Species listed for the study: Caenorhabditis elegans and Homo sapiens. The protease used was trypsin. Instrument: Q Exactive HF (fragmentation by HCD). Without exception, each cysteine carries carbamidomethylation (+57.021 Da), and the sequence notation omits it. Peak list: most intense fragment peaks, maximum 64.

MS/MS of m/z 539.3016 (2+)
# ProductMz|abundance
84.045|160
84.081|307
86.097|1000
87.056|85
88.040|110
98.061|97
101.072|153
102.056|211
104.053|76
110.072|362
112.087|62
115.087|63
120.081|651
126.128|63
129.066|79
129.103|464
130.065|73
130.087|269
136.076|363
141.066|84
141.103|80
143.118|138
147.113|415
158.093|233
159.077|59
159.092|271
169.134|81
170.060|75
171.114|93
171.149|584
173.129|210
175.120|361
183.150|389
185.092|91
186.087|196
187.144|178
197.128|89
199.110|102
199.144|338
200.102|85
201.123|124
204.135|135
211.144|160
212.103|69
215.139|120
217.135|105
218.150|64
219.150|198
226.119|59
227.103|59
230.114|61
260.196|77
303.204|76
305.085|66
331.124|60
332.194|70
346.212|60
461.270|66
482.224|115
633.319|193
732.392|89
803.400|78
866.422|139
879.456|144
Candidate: VVFVGDSAVGK, probability 99%
Mods: none
Molecular formula: C49H80N12O15
Theoretical neutral mass: 1076.5866 Da
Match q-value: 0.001
Precursor neutral mass: 1076.589 Da
Stretches of unproven order: G5-D6, S7-A8
Peak annotations: 147.11 y1, 204.14 y2, 303.20 y3, 461.27 y5, 633.32 y7, 732.39 y8, 879.46 y9, 199.14 b2, 346.21 b3, 129.10 y1-H2O, 130.09 y1-NH3, 171.15 a2, 331.12 internal-GDSA, 84.08 Imm-K-NH3, 88.04 Imm-D, 120.08 Imm-F